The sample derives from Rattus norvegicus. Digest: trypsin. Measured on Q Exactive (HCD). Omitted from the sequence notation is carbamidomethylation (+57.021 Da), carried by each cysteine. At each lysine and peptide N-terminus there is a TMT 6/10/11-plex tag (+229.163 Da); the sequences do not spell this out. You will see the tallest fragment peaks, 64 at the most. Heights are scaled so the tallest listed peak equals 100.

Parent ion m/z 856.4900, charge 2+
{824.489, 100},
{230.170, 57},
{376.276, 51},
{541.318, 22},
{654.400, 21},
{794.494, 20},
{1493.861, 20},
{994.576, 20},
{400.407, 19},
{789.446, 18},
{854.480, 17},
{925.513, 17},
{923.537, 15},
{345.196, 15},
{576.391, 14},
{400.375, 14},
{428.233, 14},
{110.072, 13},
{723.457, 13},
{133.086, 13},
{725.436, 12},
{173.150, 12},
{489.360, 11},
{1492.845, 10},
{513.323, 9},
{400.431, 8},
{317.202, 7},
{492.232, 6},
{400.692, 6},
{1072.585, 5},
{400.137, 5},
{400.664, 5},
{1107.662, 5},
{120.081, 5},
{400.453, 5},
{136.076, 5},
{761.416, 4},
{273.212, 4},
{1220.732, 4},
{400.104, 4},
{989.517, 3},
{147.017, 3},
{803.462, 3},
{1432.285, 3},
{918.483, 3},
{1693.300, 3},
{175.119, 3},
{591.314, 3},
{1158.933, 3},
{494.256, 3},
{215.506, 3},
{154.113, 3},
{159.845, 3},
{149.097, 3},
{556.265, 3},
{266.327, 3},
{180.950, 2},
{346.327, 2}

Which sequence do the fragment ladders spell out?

The precursor appears at m/z 856.4900 with charge 2+; its neutral mass is 1710.965 Da.

y series, read from the C-terminus, beginning at water plus a proton (19.018):
y1 376.276: +357.258 = K(+229.16)
y2 489.360: +113.084 = L/I
y3 576.391: +87.031 = S
y4 723.457: +147.066 = F
y5 794.494: +71.037 = A
y6 923.537: +129.043 = E
y7 994.576: +71.039 = A
y8 1107.662: +113.086 = L/I
y9 1220.732: +113.070 = L/I
Difference between MH+ and the last y ion: 491.24 = perhaps D + F, or D + M(+15.99), or M + M, after taking off the terminal +229.16 (order unknown)

With a proton (1.007) as the starting point, the b ladder from the N-terminus reads:
b1 345.196: +344.189 = D with the terminal +229.16
b2 492.232: +147.036 = M(+15.99)
b 918.483: +426.251 = a stretch that the mass alone does not identify
b 989.517: +71.034 = A

This spectrum was matched to DM(ox)LLAEAFSLK, which has a computed mass of 1710.963 Da. The ladders do not distinguish L from I.

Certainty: very strong
Explained peaks: 824.489 (p-CH4SO²⁺) | 230.170 (whole tag) | 376.276 (y1) | 541.318 (b3-CH4SO) | 654.400 (b4-CH4SO) | 794.494 (y5) | 994.576 (y7) | 854.480 (b6-CH4SO) | 925.513 (b7-CH4SO) | 923.537 (y6) | 345.196 (b1) | 576.391 (y3) | 428.233 (b2-CH4SO) | 723.457 (y4) | 725.436 (b5-CH4SO) | 489.360 (y2) | 317.202 (a1) | 492.232 (b2) | 1072.585 (b8-CH4SO) | 1107.662 (y8) | 120.081 (imm(F)) | 1220.732 (y9) | 989.517 (b7) | 918.483 (b6)